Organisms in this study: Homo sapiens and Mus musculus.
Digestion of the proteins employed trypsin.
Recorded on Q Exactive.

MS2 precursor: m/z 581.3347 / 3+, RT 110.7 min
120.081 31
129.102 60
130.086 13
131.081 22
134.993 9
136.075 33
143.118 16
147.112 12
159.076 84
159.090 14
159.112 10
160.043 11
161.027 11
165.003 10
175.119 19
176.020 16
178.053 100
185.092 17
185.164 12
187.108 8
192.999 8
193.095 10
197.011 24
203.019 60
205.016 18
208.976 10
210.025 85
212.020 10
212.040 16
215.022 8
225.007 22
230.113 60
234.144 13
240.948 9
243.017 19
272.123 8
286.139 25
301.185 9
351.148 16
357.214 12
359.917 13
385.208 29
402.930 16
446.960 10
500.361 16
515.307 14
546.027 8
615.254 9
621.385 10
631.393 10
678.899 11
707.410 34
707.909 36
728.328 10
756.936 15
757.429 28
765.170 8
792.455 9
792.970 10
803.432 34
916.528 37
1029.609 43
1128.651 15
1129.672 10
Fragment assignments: 159.076 is b(2) | 230.113 is b(3) | 129.102 is y(1)-H2O | 1029.609 is y(9) | 916.528 is y(8) | 707.909 is y(13)²⁺ iso1 | 803.432 is y(7) | 707.410 is y(13)²⁺ | 385.208 is int VGDL | 286.139 is int GDL | 131.081 is a(2) | 756.936 is y(14)²⁺ | 1128.651 is y(10) | 515.307 is y(9)²⁺ | 130.086 is y(1)-NH3 | 234.144 is y(2) | 147.112 is y(1) | 678.899 is y(12)²⁺ | 631.393 is y(5) | 621.385 is y(11)²⁺ | 792.455 is y(15)²⁺ | 272.123 is int VGD
Leading candidate: TGAVGDLVIIGDRQLSK, probability 99%
Mods: none; Molecular formula: C75H132N22O25; Monoisotopic mass: 1740.9734 Da; Bond coverage: 12 of 16; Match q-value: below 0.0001; Species: Homo sapiens; Neutral mass: 1740.982 Da; Residues whose order the peaks leave open: T1-G2, G11-D12, R13-L15